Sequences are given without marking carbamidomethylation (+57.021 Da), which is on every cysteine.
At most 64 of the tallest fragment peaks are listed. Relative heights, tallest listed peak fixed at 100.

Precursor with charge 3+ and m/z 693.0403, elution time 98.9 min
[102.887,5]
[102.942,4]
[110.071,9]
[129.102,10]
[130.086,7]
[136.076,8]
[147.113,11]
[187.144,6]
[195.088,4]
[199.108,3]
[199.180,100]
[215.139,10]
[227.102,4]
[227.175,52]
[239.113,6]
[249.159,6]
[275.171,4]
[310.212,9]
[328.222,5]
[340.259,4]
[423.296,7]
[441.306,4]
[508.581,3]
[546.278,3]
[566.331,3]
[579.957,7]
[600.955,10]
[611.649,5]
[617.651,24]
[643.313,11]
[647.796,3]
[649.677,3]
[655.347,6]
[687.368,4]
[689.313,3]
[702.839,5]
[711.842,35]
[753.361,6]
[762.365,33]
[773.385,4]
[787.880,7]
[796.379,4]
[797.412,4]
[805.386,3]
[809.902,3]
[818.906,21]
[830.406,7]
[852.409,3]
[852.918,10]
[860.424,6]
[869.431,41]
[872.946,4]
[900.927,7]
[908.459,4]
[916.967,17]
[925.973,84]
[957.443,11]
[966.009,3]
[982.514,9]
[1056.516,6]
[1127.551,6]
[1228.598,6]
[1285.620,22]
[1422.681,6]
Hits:
1) LILTLTHGTAVCTRTYEK (99%)
Calculated monoisotopic mass: 2076.1038 Da
Precursor error: -2.3 ppm
Order not fixed by the main ion series: T13-E17
Matched peaks:
mz,ion
110.071,imm H
129.102,y1-H2O+
130.086,y1-NH3+
136.076,imm Y
147.113,y1+
187.144,LT-CO internal
195.088,HG internal
199.180,a2+
215.139,LT internal
227.175,b2+
239.113,TH internal
310.212,ILT-H2O internal
328.222,ILT internal
340.259,b3+
423.296,b4-H2O+
441.306,b4+
579.957,y15+++
617.651,y16+++
643.313,y11++
655.347,y17+++
687.368,parent-NH3+++
702.839,y12-H2O++
711.842,y12++
753.361,y13-H2O++
762.365,y13++
797.412,y6+
809.902,y14-H2O++
818.906,y14++
860.424,y15-H2O++
869.431,y15++
916.967,y16-H2O++
925.973,y16++
957.443,y7+
966.009,b17++
982.514,y17++
1056.516,y8+
1127.551,y9+
1228.598,y10+
1285.620,y11+
1422.681,y12+

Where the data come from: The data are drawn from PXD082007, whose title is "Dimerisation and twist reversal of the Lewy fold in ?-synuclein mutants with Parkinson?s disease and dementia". Sample origin: Homo sapiens. Recorded for this sample: material: brain; extract: sarkosyl-insoluble fraction; method: label-free LC-MS/MS, Q Exactive Plus. The proteins underwent trypsin digestion. Precursors were fragmented using HCD.